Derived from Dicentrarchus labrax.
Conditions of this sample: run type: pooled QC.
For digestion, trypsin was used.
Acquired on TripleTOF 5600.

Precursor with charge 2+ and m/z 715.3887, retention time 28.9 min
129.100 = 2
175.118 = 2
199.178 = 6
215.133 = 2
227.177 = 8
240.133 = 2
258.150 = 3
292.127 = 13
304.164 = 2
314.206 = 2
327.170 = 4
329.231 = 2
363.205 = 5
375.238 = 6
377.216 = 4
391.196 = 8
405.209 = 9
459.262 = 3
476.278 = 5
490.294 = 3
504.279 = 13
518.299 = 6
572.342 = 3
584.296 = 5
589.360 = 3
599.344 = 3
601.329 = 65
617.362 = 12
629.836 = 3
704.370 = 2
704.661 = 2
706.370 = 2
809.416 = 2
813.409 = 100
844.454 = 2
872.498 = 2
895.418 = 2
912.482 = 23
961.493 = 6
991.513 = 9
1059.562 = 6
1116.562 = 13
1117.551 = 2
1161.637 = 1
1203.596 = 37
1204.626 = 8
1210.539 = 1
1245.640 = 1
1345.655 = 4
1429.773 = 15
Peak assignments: 175.118 y1; 199.178 a2; 227.177 b2; 292.127 internal-SGF; 304.164 internal-GFV; 314.206 b3; 375.238 y3; 391.196 internal-SGFV; 504.279 y4; 518.299 b5; 584.296 y5-NH3; 599.344 b6-H2O; 601.329 y5; 617.362 b6; 706.370 parent-H2O^2; 813.409 y7; 912.482 y8; 1059.562 y9; 1116.562 y10; 1203.596 y11; 1429.773 parent
Sequence: ILSGFVPDPESLR
Posterior probability: 0.99
Chemical formula: C65H104N16O20 | Calculated monoisotopic mass: 1428.7613 Da | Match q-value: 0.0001 | Protein: Alpha-2-macroglobulin (LOC127362165, A0A8P4G730) | Organism: Dicentrarchus labrax | Residues the ladder does not order: P7-D8, S11-L12